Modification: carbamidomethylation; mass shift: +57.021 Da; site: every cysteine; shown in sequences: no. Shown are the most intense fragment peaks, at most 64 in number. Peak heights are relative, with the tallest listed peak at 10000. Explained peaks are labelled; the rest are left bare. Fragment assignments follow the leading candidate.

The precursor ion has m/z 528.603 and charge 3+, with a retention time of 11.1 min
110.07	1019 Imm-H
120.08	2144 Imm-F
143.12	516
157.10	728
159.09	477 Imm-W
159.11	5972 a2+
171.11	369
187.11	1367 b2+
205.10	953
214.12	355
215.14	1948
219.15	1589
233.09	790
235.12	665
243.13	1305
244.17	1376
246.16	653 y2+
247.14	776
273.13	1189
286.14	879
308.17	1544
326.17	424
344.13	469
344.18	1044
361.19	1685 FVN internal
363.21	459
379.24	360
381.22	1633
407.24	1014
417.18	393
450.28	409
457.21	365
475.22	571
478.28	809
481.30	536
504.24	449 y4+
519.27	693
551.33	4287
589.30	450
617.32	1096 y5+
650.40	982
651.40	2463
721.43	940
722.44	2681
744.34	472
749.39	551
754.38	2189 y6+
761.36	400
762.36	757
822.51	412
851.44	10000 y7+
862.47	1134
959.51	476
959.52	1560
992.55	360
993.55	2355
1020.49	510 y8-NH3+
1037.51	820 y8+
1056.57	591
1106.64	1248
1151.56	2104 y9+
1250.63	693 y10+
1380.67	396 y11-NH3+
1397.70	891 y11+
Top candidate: SVFVNWPHLEEAR
Estimated confidence: 0.99
Mods: none; Calculated mass: 1582.7892 Da; Intensity explained: 41%; Bond coverage: 9 of 12; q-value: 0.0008; Residues the ladder does not order: S1-V2, A12-R13

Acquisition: The sample: material: cells. Protease: trypsin. MS instrument: Orbitrap Fusion Lumos.